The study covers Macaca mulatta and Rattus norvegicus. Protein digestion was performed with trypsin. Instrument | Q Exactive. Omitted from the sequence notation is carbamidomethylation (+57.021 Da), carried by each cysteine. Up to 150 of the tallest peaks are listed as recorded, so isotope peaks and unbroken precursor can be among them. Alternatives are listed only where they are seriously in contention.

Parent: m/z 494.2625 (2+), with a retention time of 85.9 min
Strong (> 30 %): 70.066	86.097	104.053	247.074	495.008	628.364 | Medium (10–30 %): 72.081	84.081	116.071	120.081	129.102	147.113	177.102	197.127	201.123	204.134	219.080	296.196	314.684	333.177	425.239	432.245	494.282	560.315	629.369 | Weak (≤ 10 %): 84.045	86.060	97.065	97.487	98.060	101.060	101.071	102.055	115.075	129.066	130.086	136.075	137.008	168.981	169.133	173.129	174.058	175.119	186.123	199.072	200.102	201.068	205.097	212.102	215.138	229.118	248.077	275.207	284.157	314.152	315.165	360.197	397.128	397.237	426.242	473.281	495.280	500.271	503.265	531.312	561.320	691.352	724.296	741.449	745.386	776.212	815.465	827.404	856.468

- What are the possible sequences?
  MDIPVVEGK (99%)

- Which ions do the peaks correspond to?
  70.066 imm(P); 72.081 imm(V); 84.045 imm(E-H2O); 84.081 imm(K-NH3); 86.097 imm(L/I); 102.055 imm(E); 104.053 imm(M); 129.102 y_1-H2O; 130.086 y_1-NH3; 147.113 y_1; 169.133 internal-PV-CO; 186.123 y_2-H2O; 197.127 internal-PV; 201.123 internal-DI-CO; 204.134 y_2; 219.080 a_2; 229.118 internal-DI; 247.074 b_2; 248.077 b_2 iso1; 296.196 internal-PVV; 314.684 y_6^2+; 315.165 y_3-H2O; 333.177 y_3; 425.239 internal-DIPV; 426.242 internal-DIPV iso1; 432.245 y_4; 531.312 y_5; 628.364 y_6; 629.369 y_6 iso1; 741.449 y_7; 856.468 y_8